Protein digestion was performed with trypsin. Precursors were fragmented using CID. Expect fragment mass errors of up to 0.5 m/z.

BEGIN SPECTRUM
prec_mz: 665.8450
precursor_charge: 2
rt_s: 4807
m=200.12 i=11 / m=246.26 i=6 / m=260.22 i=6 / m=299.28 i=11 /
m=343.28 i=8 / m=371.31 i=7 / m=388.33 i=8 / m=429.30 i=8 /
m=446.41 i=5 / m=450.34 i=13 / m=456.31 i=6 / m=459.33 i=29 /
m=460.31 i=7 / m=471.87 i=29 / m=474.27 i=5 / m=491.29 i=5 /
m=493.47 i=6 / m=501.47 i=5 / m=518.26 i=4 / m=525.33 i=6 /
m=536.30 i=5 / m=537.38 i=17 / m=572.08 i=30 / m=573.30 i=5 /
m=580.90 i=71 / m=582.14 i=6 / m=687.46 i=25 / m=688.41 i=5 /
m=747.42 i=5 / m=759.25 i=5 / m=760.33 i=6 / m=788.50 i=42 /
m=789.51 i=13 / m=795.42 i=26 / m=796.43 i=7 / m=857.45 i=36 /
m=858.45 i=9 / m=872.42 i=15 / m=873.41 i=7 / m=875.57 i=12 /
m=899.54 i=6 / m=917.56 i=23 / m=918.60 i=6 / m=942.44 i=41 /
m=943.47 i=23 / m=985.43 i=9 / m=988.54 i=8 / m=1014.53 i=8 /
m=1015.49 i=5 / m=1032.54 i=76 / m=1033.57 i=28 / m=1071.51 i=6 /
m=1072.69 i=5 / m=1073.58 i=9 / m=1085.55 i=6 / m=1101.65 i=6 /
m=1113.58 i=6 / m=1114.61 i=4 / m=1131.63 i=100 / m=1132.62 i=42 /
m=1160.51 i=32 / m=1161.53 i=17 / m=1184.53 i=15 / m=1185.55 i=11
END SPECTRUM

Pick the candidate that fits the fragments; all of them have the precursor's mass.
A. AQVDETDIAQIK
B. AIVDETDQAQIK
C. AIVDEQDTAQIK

The answer is AQVDETDIAQIK, option A.

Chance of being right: 99%
What each peak is: 200.12: b2, 260.22: y2, 299.28: b3, 371.31: y3-NH3, 388.33: y3, 450.34: y8-H2O²⁺, 459.33: y4, 460.31: y4 M+1, 525.33: b5-H2O, 687.46: y6, 688.41: y6 M+1, 759.25: b7, 788.50: y7, 789.51: y7 M+1, 872.42: b8, 873.41: b8 M+1, 899.54: y8-H2O, 917.56: y8, 918.60: y8 M+1, 1014.53: y9-H2O, 1032.54: y9, 1033.57: y9 M+1, 1071.51: b10, 1072.69: b10 M+1, 1113.58: y10-H2O, 1131.63: y10, 1132.62: y10 M+1, 1184.53: b11, 1185.55: b11 M+1